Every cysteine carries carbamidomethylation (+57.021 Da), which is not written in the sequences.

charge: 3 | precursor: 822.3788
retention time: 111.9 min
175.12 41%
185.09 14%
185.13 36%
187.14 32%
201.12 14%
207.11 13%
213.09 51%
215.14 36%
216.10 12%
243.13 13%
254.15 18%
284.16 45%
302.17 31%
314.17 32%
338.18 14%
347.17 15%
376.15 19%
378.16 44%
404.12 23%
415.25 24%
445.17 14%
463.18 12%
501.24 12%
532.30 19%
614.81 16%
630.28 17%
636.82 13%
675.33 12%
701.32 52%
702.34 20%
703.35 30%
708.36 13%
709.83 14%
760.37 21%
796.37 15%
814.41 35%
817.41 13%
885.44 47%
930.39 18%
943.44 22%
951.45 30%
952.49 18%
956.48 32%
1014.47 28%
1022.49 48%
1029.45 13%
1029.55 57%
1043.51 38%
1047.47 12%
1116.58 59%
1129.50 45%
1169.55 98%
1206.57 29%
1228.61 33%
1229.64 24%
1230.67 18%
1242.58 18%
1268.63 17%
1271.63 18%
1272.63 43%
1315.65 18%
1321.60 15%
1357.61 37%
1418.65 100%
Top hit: QSQSSQQSSVPDYSAALAEYYR
How sure: very strong
Other possibilities: none in contention
Modified residues: none | Monoisotopic mass: 2464.1143 Da | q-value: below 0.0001 | From protein: Far upstream element-binding protein 3-like (LOC115581238, A0A671TP45) | Residues: 527-548 | Protein's organism: Sparus aurata
Marked peaks: {"1418.65": "y12", "701.32": "y5", "885.44": "y7", "284.16": "internal-SVP", "175.12": "y1", "1043.51": "y9", "814.41": "y6", "956.48": "y8", "314.17": "internal-LAE", "1206.57": "y10", "376.15": "internal-PDY", "930.39": "b9-H2O", "630.28": "y4", "1321.60": "y11", "338.18": "y2", "709.83": "y12^2", "1029.45": "b10-H2O", "501.24": "y3", "1047.47": "b10", "216.10": "b2", "463.18": "internal-PDYS"}

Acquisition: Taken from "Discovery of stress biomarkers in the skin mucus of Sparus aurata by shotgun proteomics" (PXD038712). Source species: Sparus aurata. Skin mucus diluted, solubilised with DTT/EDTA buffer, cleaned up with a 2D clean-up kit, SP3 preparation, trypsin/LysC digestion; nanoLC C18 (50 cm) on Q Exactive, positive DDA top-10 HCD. Sample details: material: skin mucus; treatment: hypoxia. Digested with trypsin. Instrument of acquisition: Q Exactive.